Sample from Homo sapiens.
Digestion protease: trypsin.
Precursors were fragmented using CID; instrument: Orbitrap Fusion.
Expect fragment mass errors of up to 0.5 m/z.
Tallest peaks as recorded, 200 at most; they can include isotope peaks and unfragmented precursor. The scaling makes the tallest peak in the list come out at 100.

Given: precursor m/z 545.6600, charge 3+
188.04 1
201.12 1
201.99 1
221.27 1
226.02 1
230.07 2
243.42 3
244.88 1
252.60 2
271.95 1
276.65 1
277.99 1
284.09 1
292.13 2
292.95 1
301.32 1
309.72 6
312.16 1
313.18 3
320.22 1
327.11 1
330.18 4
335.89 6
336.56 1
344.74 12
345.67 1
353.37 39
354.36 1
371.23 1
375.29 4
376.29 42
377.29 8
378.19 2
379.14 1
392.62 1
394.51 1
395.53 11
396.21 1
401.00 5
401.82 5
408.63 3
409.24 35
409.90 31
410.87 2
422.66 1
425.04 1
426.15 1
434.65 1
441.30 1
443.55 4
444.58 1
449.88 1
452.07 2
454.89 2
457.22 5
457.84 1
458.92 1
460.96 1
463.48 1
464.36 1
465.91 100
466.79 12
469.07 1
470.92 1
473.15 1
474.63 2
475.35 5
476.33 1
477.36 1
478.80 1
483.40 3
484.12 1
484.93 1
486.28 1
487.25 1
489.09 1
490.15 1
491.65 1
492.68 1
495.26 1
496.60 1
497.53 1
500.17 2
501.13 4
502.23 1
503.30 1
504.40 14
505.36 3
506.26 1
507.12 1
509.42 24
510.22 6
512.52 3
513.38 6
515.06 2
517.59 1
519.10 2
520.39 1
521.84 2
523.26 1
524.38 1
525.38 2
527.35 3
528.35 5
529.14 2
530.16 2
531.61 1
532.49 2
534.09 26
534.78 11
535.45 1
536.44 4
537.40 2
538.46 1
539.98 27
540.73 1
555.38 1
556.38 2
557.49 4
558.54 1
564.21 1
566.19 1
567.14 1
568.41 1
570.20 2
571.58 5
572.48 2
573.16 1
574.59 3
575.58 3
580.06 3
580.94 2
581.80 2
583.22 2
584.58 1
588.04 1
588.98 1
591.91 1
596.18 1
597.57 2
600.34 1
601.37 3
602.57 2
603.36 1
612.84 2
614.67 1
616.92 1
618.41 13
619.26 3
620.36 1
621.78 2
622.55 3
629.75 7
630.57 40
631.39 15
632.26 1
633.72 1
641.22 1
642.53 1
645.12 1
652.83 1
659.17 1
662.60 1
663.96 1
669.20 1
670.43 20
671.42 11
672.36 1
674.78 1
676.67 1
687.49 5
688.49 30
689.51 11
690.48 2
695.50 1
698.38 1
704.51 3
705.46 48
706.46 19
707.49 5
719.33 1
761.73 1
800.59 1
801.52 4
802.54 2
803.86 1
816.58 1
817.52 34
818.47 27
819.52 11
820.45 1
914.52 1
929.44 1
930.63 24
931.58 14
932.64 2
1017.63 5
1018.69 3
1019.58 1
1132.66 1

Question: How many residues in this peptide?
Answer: Residue count: 10.

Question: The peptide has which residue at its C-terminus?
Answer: K = lysine.

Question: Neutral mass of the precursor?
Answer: M = (m/z − 1.00728) × 3 = 1633.958 Da.

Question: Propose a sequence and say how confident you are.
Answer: [TMT6plex]-VLNNFISNQK[TMT6plex]
Probability correct: 0.99

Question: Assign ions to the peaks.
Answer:
309.72  y3 2+
353.37  y4 2+
376.29  y1
377.29  y1 isotope
409.24  b5 2+
409.90  y5 2+
465.91  b6 2+
483.40  y6 2+
504.40  y2
505.36  y2 isotope
509.42  b7 2+
528.35  a3
539.98  p-H2O 3+
601.37  y3-NH3
618.41  y3
619.26  y3 isotope
630.57  b9 2+
670.43  b4
671.42  b4 isotope
687.49  y4-H2O
688.49  y4-NH3
689.51  y4-NH3 isotope
705.46  y4
706.46  y4 isotope
801.52  y5-NH3
802.54  y5-NH3 isotope
817.52  b5
930.63  b6
931.58  b6 isotope
1017.63  b7
1018.69  b7 isotope